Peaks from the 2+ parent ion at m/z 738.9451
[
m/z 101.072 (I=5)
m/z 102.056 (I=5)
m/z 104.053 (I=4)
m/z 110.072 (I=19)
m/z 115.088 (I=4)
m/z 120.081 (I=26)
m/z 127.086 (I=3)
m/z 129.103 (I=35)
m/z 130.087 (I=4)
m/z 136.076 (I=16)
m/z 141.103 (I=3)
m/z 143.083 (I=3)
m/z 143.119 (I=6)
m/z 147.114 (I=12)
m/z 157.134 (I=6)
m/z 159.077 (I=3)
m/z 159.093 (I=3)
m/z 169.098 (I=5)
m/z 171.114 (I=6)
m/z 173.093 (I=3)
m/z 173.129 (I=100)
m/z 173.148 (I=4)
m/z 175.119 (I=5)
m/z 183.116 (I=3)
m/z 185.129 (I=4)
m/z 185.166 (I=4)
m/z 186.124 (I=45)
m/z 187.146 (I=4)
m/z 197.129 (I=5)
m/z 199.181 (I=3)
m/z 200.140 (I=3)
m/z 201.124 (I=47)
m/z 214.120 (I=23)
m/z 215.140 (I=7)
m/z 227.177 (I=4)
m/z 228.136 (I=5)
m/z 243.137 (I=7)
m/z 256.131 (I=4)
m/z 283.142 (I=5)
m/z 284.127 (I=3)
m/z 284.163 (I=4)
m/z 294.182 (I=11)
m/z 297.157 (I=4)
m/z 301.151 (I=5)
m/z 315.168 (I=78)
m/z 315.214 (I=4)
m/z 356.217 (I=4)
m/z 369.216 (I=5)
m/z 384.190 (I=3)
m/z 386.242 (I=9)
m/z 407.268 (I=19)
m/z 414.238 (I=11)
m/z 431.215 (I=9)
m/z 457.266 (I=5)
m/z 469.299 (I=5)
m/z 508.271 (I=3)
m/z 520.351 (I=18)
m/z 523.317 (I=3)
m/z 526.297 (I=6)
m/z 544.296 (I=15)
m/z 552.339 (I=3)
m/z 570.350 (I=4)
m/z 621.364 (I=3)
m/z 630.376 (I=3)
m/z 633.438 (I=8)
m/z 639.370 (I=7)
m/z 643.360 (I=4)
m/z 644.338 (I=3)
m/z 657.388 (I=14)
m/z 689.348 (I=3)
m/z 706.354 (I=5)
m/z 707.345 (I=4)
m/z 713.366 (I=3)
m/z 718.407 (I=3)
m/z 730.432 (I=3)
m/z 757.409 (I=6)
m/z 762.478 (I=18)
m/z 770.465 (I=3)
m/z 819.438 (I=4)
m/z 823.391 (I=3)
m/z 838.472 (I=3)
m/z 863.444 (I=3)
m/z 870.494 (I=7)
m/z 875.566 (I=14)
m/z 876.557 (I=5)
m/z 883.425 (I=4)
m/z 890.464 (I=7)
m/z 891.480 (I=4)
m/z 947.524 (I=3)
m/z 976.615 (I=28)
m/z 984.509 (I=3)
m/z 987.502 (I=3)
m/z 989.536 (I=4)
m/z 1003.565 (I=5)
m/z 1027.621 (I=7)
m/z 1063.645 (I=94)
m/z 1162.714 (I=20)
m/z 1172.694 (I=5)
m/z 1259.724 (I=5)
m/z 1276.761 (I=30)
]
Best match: SINVSTIEIILFK
How sure: 99%
Modified residues: none | Formula: C69H117N15O20 | Error: +10.6 ppm | Matched intensity: 71% | Bonds covered: 11 of 12 | From protein: DNA/RNA-binding protein Alba (albA, P60850) | Protein positions: 77-89
Fragment assignments: 102.056 [E immonium], 120.081 [F immonium], 129.103 [y1-H2O], 130.087 [y1-NH3], 147.114 [y1], 173.129 [a2], 183.116 [b2-H2O], 186.124 [internal NV-CO], 187.146 [internal TI-CO], 197.129 [internal TI-H2O], 199.181 [internal II-CO], 200.140 [internal IN-CO], 201.124 [b2], 214.120 [internal NV], 215.140 [internal TI], 227.177 [internal II], 228.136 [internal IN], 243.137 [internal IE], 283.142 [internal NVS-H2O], 294.182 [y2], 297.157 [b3-H2O], 301.151 [internal NVS], 315.168 [b3], 356.217 [internal IEI], 386.242 [a4], 407.268 [y3], 414.238 [b4], 431.215 [internal STIE], 457.266 [internal TIEI], 520.351 [y4], 523.317 [y9-H2O++], 633.438 [y5], 730.432 [prec-NH3++], 762.478 [y6], 875.566 [y7], 976.615 [y8], 1063.645 [y9], 1162.714 [y10], 1259.724 [y11-NH3], 1276.761 [y11]

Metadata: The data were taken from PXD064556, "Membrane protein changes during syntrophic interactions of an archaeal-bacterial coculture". The study covers Nitratidesulfovibrio vulgaris str. Hildenborough and Methanococcus maripaludis S2. Recorded for this sample: material: whole cells; medium: CCMA medium, anaerobic, 37 °C; time: stationary phase. The digestion used trypsin. Mass spectrometer Orbitrap Exploris 480, fragmentation HCD.